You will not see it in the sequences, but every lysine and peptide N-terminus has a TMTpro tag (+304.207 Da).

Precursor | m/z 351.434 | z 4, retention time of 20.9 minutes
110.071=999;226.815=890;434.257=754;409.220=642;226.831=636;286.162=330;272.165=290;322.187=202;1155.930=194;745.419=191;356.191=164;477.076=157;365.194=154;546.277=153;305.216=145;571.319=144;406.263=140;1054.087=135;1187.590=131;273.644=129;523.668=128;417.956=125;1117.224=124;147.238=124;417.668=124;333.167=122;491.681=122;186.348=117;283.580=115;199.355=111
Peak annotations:
imm(H) 110.07
y4^2 273.64
b2^2 286.16
tag ion 305.22
y2 322.19
b4-H2O^2 356.19
b4^2 365.19
a1 406.26
y3 409.22
b1 434.26
y4 546.28
b2 571.32
Shortlist:
#1 EHASQHSFR [almost certain]
Mods: only the fixed ones
Chemical formula: C54[13C]7H92N18[15N]2O18
Calculated monoisotopic mass: 1401.7074 Da
Explained intensity: 51%
Order not shown by the fragments: A3-S4, F8-R9

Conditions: Digested with trypsin. Spectra were acquired on Orbitrap Fusion Lumos.